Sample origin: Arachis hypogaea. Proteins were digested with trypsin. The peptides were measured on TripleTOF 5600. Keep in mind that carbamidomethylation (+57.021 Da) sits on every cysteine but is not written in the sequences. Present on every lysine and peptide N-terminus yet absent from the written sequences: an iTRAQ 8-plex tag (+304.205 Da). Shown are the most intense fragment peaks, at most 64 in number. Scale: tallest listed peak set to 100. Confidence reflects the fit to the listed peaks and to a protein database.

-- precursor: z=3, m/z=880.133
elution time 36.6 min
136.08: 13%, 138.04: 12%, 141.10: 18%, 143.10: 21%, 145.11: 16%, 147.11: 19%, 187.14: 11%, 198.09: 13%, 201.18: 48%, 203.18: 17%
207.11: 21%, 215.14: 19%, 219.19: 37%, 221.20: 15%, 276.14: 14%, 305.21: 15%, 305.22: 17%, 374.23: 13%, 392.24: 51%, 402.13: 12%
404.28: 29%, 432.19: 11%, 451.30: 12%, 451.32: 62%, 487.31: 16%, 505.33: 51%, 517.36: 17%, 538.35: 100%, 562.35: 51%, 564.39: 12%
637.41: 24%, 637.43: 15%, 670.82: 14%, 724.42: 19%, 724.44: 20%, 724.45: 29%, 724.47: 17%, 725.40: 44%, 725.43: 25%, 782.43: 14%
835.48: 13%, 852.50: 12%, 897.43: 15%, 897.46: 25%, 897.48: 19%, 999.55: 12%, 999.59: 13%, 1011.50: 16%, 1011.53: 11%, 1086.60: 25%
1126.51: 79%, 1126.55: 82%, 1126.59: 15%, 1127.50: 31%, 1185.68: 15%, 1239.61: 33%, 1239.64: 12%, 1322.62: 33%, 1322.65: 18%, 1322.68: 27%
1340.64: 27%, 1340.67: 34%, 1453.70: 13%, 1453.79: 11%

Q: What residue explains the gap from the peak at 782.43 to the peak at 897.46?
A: The step is 115.03; aspartate (D) has residue mass 115.03 and matches it.

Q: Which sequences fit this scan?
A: SLGYGDNDITLVSFQSVSK
Est. probability: 99%
Runners-up: none in contention

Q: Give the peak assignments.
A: 538.35 = y2, 1126.55 = b8, 451.32 = y1, 505.33 = b2, 562.35 = b3, 392.24 = b1, 1340.67 = b10, 1239.61 = b9, 724.45 = y4, 1086.60 = y7, 897.46 = b6, 1322.65 = b10-H2O, 487.31 = b2-H2O, 1011.50 = b7, 1185.68 = y8, 637.43 = y3, 782.43 = b5, 835.48 = y5-NH3, 999.59 = y6, 136.08 = Imm-Y, 852.50 = y5

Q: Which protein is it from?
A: alanine transaminase (Ahy_A02g009562, A0A445EHH3), residues 352 to 370 (other genes whose proteins hold it: 1).

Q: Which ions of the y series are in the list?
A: y1, y2, y3, y4, y5, y6, y7 and y8.